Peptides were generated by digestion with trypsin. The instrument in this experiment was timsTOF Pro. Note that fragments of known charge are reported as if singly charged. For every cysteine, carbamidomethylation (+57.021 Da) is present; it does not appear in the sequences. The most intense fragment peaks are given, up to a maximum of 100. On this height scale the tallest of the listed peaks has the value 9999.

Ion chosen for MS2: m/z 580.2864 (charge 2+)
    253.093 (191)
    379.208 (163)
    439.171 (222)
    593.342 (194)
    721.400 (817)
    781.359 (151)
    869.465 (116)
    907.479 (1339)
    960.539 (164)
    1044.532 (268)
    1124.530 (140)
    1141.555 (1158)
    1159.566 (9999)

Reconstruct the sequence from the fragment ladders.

The precursor ion at m/z 580.2864 carries charge 2+, so its neutral mass is 1158.558 Da.

y ladder from the C-terminus, baseline water + proton = 19.018:
y ion 379.208: +360.190 = an unresolved gap
y ion 593.342: +214.134 = maybe L/I + T; order not shown
y ion 721.400: +128.058 = Q
y ion 907.479: +186.079 = W
y ion 1044.532: +137.053 = H
MH+ minus the last y ion: 115.03 = D

b series | from N-terminus | start H+ (1.007):
b2 253.093: +252.086 = maybe D + H; order not shown
b3 439.171: +186.078 = W
b5 781.359: +342.188 = maybe R + W; order not shown
Gap from the last b ion to MH+ - H2O: 360.20 = an unresolved gap

These steps get as far as DHWQ[gap 214.134][gap 360.190], leaving the gaps open.

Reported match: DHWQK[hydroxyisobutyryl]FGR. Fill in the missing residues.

K[hydroxyisobutyryl] weighs 214.132, for the gap of 214.134.
FGR weighs 360.191, for the gap of 360.190.
Total: 1158.557 Da calculated, 1158.558 Da from the precursor.

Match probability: 90%
Ions assigned: b2 (253.093), y3 (379.208), b3 (439.171), y4 (593.342), y5 (721.400), b5 (781.359), y6 (907.479), y7 (1044.532), precursor (1159.566)